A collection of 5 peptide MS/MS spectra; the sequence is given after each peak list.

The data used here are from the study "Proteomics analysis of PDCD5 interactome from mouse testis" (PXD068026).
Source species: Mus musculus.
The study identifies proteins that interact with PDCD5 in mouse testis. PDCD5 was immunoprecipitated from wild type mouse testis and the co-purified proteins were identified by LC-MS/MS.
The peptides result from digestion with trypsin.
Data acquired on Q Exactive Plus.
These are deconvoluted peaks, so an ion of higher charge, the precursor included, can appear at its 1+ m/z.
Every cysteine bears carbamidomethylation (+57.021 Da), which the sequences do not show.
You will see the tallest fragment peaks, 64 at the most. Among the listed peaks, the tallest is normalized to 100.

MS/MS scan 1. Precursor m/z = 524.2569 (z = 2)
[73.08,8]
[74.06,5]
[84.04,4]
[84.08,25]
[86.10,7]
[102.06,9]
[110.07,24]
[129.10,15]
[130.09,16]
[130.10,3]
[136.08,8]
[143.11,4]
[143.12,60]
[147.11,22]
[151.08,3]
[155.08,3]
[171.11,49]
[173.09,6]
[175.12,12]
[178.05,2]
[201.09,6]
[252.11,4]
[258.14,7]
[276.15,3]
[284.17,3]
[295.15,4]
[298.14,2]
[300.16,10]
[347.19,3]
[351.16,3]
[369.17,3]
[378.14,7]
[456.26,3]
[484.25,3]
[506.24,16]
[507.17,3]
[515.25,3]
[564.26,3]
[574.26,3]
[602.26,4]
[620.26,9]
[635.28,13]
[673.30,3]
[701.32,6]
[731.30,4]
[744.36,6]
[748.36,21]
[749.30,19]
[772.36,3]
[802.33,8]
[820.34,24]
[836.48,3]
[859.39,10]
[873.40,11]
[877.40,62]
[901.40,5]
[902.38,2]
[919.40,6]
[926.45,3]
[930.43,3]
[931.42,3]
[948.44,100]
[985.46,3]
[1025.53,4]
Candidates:
* VAEIEHAEK with a sodium ion in place of a proton (+21.982 Da) (unlocalised) (prob. 90%)
Peaks accounted for: 84.04 = imm(E-H2O) | 84.08 = imm(K-NH3) | 86.10 = imm(L/I) | 102.06 = imm(E) | 110.07 = imm(H) | 129.10 = y1-H2O | 130.09 = y1-NH3 | 143.12 = a2 | 147.11 = y1 | 171.11 = b2 | 173.09 = internal AE-CO | 201.09 = internal AE | 258.14 = y2-H2O | 276.15 = y2 | 300.16 = b3 | 347.19 = y3 | 351.16 = b6^2+ | 484.25 = y4 | 515.25 = p-H2O^2+ | 564.26 = b5 | 635.28 = y5 | 701.32 = b6 | 744.36 = a7 | 748.36 = y6 | 772.36 = b7 | 859.39 = y7-H2O | 873.40 = a8 | 877.40 = y7 | 901.40 = b8 | 930.43 = y8-H2O | 948.44 = y8

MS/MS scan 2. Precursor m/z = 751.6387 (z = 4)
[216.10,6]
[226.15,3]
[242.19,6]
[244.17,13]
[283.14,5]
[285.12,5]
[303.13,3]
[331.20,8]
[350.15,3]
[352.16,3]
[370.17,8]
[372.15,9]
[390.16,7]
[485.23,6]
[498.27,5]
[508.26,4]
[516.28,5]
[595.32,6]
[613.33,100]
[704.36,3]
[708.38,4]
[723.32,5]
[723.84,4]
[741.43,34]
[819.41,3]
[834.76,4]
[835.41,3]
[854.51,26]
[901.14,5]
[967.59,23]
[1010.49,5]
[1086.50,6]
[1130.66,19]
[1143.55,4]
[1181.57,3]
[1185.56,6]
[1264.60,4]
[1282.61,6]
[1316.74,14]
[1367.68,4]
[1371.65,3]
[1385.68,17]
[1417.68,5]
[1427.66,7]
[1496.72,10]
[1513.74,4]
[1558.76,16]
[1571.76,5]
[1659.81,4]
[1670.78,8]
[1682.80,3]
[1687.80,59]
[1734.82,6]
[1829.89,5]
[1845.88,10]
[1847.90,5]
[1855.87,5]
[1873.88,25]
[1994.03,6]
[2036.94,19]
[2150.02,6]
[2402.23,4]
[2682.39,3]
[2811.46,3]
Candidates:
* SSQSIVYINGNTYLEWYLQKPGQSPK at M+3 (prob. 85%)
* something unlisted (prob. 15%)
Modifications: none
Elemental formula: C137H206N34O42
Residues whose order the peaks leave open: S1-Q3, I5-W16, Y17-Q19, G22-Q23, P25-K26
Peaks accounted for: 226.15 = y2-H2O | 244.17 = y2 | 283.14 = internal PGQ | 285.12 = b3-H2O | 303.13 = b3 | 331.20 = y3 | 370.17 = internal PGQS | 372.15 = b4-H2O | 390.16 = b4 | 485.23 = b5-H2O | 498.27 = y5-H2O | 516.28 = y5 | 595.32 = y6-H2O | 613.33 = y6 | 741.43 = y7 | 1855.87 = b16

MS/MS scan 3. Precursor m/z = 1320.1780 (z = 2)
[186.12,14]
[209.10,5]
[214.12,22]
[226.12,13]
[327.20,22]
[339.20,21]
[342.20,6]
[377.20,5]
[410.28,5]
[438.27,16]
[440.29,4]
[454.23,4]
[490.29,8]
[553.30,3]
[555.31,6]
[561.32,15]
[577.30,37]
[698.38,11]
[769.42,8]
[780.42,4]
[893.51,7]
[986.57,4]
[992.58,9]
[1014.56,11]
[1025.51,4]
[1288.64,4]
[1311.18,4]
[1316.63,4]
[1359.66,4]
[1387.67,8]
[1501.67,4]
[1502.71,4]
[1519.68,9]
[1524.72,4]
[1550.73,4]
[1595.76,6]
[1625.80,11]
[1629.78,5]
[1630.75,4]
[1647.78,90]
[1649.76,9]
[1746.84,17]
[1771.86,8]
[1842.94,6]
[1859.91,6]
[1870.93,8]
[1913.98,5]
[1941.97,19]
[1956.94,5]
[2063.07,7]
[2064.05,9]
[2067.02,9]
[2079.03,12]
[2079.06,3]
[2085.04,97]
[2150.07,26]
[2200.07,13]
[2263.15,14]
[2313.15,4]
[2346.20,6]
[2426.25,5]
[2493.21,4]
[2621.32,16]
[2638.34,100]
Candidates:
* NVLLDPQLVPGGGASEMAVAHALTEK with a sodium ion in place of a proton (+21.982 Da); the site is not settled (prob. 90%)
Peaks accounted for: 186.12 = a2 | 209.10 = internal AH | 214.12 = b2 | 226.12 = internal PQ | 327.20 = b3 | 339.20 = internal PQL | 342.20 = internal LLD | 377.20 = y3 | 438.27 = internal PQLV | 440.29 = b4 | 454.23 = internal LDPQ | 490.29 = y4 | 555.31 = b5 | 561.32 = y5 | 698.38 = y6 | 769.42 = y7 | 780.42 = b7 | 893.51 = b8 | 992.58 = b9 | 1311.18 = p-H2O^2+ | 1550.73 = y16 | 1629.78 = y17-H2O | 1630.75 = y17-NH3 | 1647.78 = y17 | 1746.84 = y18 | 1771.86 = b18 | 1842.94 = a19 | 1870.93 = b19 | 1913.98 = a20 | 1941.97 = b20 | 2067.02 = y21-H2O | 2079.03 = b21 | 2085.04 = y21 | 2150.07 = b22 | 2200.07 = y22 | 2263.15 = b23 | 2313.15 = y23 | 2346.20 = b24-H2O | 2426.25 = y24

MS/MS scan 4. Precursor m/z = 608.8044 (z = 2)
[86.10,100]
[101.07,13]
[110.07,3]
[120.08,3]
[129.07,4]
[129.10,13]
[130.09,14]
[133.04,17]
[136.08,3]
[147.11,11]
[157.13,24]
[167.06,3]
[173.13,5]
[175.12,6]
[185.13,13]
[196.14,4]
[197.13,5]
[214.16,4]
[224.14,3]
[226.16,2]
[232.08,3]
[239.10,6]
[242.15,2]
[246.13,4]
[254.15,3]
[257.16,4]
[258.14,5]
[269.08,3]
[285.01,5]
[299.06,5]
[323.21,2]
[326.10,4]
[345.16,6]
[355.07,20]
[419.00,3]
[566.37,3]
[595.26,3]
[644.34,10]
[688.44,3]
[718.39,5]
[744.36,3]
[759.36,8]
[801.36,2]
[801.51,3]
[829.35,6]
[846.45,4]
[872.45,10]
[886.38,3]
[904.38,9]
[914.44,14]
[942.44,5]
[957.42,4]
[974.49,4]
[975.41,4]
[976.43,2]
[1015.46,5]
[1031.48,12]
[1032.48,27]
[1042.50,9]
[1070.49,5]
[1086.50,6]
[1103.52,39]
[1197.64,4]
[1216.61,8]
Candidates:
* IACLDFSLQK + a sodium ion in place of a proton (+21.982 Da) (site open) (prob. 90%)
Peaks accounted for: 86.10 = imm(L/I) | 101.07 = imm(Q) | 120.08 = imm(F) | 129.10 = y1-H2O | 130.09 = y1-NH3 | 133.04 = imm(C(cam)) | 147.11 = y1 | 157.13 = a2 | 185.13 = b2 | 214.16 = internal LQ-CO | 232.08 = internal AC | 242.15 = internal LQ | 257.16 = y2-H2O | 258.14 = y2-NH3 | 345.16 = b3 | 595.26 = b5 | 759.36 = y6 | 801.36 = a7 | 829.35 = b7 | 872.45 = y7 | 914.44 = a8 | 942.44 = b8 | 1015.46 = y8-NH3 | 1032.48 = y8 | 1042.50 = a9 | 1070.49 = b9 | 1086.50 = y9-NH3 | 1103.52 = y9

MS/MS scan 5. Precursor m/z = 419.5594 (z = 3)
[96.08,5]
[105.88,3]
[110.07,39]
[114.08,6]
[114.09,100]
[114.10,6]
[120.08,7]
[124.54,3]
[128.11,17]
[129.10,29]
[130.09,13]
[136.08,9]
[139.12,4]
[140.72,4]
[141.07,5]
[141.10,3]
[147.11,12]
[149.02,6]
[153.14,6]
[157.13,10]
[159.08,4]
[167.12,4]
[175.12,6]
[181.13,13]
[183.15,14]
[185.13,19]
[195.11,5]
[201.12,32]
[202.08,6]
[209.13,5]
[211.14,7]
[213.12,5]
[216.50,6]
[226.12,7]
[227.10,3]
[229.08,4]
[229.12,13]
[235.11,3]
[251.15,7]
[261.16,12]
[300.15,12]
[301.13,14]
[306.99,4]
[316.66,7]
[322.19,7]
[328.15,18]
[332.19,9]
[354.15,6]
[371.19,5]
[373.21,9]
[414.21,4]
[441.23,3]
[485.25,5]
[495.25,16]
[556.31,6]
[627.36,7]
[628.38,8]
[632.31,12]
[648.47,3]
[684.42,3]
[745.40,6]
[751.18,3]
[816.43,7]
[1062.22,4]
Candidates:
* [Acetyl]-VADIALHYANK (prob. 85%)
* something unlisted (prob. 15%)
Modifications: acetylation on the N-terminus
Elemental formula: C57H89N15O17
Residues whose order the peaks leave open: V1-A2
Peaks accounted for: 110.07 = imm(H) | 114.09 = a1 | 129.10 = y1-H2O | 130.09 = y1-NH3 | 136.08 = imm(Y) | 147.11 = y1 | 185.13 = a2 | 195.11 = b2-H2O | 201.12 = internal DI-CO | 213.12 = b2 | 229.12 = internal DI | 235.11 = internal YA | 251.15 = internal LH | 261.16 = y2 | 300.15 = a3 | 301.13 = internal HY | 316.66 = y5^2+ | 322.19 = internal ALH | 328.15 = b3 | 332.19 = y3 | 371.19 = internal ADIA | 373.21 = y6^2+ | 414.21 = internal LHY | 441.23 = b4 | 485.25 = internal ALHY | 495.25 = y4 | 632.31 = y5 | 745.40 = y6 | 816.43 = y7